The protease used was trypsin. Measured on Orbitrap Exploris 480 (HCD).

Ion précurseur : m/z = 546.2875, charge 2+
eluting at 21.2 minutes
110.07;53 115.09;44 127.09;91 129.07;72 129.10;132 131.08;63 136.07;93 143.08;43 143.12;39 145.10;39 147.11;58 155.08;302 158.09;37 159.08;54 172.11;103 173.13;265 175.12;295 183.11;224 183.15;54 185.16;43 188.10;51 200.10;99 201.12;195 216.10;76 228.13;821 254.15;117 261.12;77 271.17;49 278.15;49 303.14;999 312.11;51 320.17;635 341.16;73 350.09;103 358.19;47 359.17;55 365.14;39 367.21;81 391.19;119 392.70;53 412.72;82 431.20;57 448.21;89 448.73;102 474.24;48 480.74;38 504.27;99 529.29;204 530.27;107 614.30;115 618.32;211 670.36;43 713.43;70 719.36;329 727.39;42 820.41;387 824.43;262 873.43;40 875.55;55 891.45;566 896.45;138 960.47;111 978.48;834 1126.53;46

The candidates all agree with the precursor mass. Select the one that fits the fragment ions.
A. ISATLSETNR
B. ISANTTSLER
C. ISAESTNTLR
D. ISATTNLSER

Answer: D

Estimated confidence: high
Peaks accounted for:
y1-NH3 158.09
a2 173.13
y1 175.12
b2-H2O 183.11
b2 201.12
b3-H2O 254.15
y3 391.19
y9-H2O²⁺ 480.74
y4 504.27
y5 618.32
y6 719.36
y7 820.41
y8 891.45
y9-H2O 960.47
y9 978.48